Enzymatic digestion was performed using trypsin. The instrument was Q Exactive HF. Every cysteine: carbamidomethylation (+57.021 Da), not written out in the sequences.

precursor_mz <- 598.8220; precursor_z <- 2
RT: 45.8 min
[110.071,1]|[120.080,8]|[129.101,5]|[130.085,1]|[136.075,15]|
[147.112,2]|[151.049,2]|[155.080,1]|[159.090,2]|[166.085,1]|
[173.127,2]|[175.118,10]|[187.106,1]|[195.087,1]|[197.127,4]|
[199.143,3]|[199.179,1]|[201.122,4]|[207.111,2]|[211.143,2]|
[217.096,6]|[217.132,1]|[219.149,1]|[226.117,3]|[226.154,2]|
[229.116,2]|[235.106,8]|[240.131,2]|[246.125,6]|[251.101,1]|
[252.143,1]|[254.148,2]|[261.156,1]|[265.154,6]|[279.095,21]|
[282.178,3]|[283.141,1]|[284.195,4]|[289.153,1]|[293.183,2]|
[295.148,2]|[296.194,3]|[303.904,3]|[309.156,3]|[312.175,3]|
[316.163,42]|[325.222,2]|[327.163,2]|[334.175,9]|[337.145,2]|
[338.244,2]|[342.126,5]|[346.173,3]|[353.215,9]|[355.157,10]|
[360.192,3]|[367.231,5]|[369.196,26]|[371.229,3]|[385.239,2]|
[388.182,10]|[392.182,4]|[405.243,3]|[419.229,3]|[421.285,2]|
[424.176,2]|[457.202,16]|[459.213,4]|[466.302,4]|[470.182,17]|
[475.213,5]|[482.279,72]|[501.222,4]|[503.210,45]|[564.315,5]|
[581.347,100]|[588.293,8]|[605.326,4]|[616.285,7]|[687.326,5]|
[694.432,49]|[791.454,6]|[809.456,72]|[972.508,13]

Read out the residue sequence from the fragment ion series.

The precursor sits at m/z 598.8220 with charge 2+, so the neutral mass is 1195.629 Da.

Reading the y ions from the C-terminus, with water plus a proton (19.018) as the start:
y1 175.118: +156.100 = R
y2 312.175: +137.057 = H
y3 369.196: +57.021 = G
y4 482.279: +113.083 = L/I
y5 581.347: +99.068 = V
y6 694.432: +113.085 = L/I
y7 809.456: +115.024 = D
Delta (MH+ - last y): 387.18 = a gap that this step does not resolve

Reading from the N-terminal end, the b series starts at a proton (1.007):
b(n) 388.182: +387.175 = a gap that this step does not resolve
b(n) 503.210: +115.028 = D

Sequence with mass gaps: (387.175 Da)DLVLGHR. I and L are not distinguished.

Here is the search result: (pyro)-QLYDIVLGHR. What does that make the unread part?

The gap of 387.175 is (pyro)-QLY, calculated 387.179.
Total: 1195.635 Da calculated, 1195.629 Da from the precursor.

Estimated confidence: 0.99
Ions assigned: 110.071: immonium H | 136.075: immonium Y | 175.118: y1 | 195.087: int. GH | 197.127: a2 | 201.122: int. DI-CO | 207.111: b2-H2O | 229.116: int. DI | 251.101: int. YD-CO | 279.095: int. YD | 295.148: y2-NH3 | 312.175: y2 | 360.192: a3 | 369.196: y3 | 388.182: b3 | 475.213: a4 | 482.279: y4 | 503.210: b4 | 564.315: y5-NH3 | 581.347: y5 | 694.432: y6 | 809.456: y7